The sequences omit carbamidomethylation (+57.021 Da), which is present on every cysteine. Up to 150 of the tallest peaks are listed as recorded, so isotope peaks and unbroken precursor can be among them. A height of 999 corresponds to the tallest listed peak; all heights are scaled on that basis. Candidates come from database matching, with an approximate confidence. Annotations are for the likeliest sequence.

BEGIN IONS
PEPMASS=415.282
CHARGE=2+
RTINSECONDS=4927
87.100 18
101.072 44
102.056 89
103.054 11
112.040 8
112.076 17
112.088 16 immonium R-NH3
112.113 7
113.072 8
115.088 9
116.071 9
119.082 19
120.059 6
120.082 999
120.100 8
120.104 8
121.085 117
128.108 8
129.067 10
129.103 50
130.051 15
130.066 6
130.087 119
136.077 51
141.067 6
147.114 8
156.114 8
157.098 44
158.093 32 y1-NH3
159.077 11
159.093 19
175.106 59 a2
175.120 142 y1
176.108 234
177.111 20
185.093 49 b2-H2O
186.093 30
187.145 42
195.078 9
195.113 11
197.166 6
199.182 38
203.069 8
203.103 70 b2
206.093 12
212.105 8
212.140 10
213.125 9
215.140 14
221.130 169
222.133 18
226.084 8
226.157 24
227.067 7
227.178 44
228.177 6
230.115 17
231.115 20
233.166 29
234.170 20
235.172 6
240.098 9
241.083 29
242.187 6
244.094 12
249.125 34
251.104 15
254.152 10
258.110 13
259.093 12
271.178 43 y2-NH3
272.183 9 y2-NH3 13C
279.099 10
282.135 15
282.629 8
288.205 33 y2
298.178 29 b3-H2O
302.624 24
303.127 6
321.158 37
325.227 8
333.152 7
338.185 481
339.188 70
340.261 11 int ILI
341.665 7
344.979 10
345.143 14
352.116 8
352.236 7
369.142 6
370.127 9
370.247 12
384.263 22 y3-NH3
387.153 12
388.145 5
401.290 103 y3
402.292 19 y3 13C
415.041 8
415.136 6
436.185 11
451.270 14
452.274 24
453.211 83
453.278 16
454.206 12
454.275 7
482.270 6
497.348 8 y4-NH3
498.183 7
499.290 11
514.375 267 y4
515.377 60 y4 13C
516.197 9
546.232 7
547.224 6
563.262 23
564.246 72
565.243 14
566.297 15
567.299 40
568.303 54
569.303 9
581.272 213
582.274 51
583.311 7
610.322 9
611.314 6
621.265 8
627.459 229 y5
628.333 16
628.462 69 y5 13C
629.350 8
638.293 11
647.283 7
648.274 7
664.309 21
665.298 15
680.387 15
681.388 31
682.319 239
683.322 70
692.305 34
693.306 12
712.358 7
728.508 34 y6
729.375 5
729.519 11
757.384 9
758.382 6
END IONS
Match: TTILILR (99%)
Modifications: none | Molecular formula: C38H72N10O10 | Theoretical neutral mass: 828.5433 Da | Matched intensity: 22% | Backbone bonds with an ion: 6 of 6 | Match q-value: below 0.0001 | Neutral mass: 828.549 Da

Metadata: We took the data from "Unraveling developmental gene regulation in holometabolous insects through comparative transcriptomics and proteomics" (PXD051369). In terms of species, the sample is from Bombyx mori. Sample details: material: whole animal; time: egg, freshly laid (white); stage: egg. The peptides come from proteins digested with trypsin. Fragment spectra were generated by HCD and measured on Orbitrap Exploris 480.